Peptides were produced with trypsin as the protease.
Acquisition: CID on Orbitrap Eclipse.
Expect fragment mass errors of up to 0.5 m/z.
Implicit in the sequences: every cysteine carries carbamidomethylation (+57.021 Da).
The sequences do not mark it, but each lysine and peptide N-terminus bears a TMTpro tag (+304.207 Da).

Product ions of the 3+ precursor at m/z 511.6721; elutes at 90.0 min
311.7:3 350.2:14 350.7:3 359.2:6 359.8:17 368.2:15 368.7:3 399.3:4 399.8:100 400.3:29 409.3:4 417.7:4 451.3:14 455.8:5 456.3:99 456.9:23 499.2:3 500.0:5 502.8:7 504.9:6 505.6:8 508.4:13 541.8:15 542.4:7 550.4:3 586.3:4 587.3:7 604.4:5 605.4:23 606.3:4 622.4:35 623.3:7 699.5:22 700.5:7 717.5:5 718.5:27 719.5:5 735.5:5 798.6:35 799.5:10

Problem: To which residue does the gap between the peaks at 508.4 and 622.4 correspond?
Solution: Gap 114.0: asparagine (N), residue mass 114.0.

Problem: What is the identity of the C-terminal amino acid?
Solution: Residue: lysine (K).

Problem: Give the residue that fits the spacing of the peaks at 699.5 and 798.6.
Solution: For a gap of 99.1, the match is valine (V), with residue mass 99.1.

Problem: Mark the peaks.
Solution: y1 +K = 451.3, y2 +G = 508.4, y3 +N = 622.4, y3++ = 311.7, y4 +I = 735.5, y4++ = 368.2, y5++ +V = 417.7, b3 +PLA = 586.3, b4 +L = 699.5, b4++ = 350.2, b5 +V = 798.6, b5++ = 399.8, b6++ +I = 456.3, b8++ +NG = 541.8, y3-H2O = 604.4, y3-NH3 = 605.4, y3-NH3 M+1 = 606.3, y3 M+1 = 623.3, b4 M+1 = 700.5, b5 M+1 = 799.5

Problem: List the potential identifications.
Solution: PLALVINGK (confident)